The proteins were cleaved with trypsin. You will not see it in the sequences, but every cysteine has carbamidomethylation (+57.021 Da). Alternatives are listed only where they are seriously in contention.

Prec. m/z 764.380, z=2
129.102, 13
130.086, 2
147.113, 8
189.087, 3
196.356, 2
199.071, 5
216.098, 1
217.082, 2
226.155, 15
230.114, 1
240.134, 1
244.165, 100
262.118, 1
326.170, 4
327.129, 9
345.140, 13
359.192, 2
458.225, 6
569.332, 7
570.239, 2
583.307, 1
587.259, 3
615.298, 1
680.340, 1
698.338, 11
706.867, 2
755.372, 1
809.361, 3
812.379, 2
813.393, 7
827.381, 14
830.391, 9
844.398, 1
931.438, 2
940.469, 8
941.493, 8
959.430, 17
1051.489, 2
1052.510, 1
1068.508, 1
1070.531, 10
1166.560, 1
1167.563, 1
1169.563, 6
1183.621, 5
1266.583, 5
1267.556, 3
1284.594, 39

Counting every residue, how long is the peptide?
The peptide has 13 residues.

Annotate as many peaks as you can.
y1-18 129.102
y1-17 130.086
y1 147.113
a2 189.087
b2-18 199.071
b2 217.082
y2-18 226.155
int. TQ 230.114
y2 244.165
int. PLD 326.170
b3-18 327.129
b3 345.140
y3 359.192
b4 458.225
y5 569.332
b5-17 570.239
y10-18(2+) 583.307
b6-17 698.338
y12(2+) 706.867
prec-18(2+) 755.372
b7-18 812.379
y7 813.393
b7 830.391
a8 931.438
y8 941.493
b8 959.430
y9 1070.531
b10 1169.563
y10 1183.621
b11-18 1266.583
b11-17 1267.556
b11 1284.594

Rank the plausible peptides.
DTQIEKDEPLDPK, probability 99%

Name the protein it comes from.
Phosphopantothenate-cysteine ligase (SMACR_05243, A0A8S8ZTD0), residues 371 to 383.

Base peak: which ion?
At m/z 244.165: y2, corresponding to the last 2 residues (PK), charge 1+.